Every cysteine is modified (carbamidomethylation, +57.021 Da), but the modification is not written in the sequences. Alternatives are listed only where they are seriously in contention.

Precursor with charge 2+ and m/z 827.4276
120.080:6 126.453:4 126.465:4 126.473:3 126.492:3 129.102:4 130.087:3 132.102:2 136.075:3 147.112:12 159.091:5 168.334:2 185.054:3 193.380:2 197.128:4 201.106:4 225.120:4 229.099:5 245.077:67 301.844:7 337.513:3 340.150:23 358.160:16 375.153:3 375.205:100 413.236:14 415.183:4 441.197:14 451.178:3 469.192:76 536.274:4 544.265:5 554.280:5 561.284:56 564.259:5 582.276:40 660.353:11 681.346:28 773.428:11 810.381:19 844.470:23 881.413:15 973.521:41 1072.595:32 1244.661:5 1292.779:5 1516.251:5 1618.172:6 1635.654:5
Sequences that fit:
1) [Gln->pyro-Glu]-QIDELVEAIVWPMK - 90%
Monoisotopic mass: 1652.8484 Da; Precursor mass error: -4.7 ppm; Share of listed intensity explained: 89%; Bonds covered: 11 of 13; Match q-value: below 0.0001; Source protein: 26S proteasome regulatory subunit 6A (SMACR_07333, A0A8S8ZH55); Protein positions: 215-228; Species: Sordaria macrospora; Observed mass: 1652.841 Da
Marked peaks: 147.112: y(1); 375.205: y(3); 561.284: y(4); 660.353: y(5); 773.428: y(6); 844.470: y(7); 973.521: y(8); 1072.595: y(9); 225.120: b(2); 340.150: b(3); 469.192: b(4); 582.276: b(5); 681.346: b(6); 810.381: b(7); 881.413: b(8); 129.102: y(1)-H2O; 130.087: y(1)-NH3; 544.265: y(4)-NH3; 451.178: b(4)-H2O; 564.259: b(5)-H2O; 197.128: a(2); 441.197: a(4); 554.280: a(5); 201.106: internal-PM-CO; 229.099: internal-PM; 245.077: internal-DE; 358.160: internal-IDE; 413.236: internal-LVEA; 159.091: W immonium

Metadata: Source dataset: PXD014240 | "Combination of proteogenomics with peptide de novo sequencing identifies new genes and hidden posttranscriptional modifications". The biological source of the sample is Sordaria macrospora. The sample: strain: R19027 (wild type); genotype: wild type; genome: PRJNA391581; material: mycelium; time: 7 days; medium: BMM liquid medium; method: trypsin digestion, pH 8. Proteolysis: trypsin.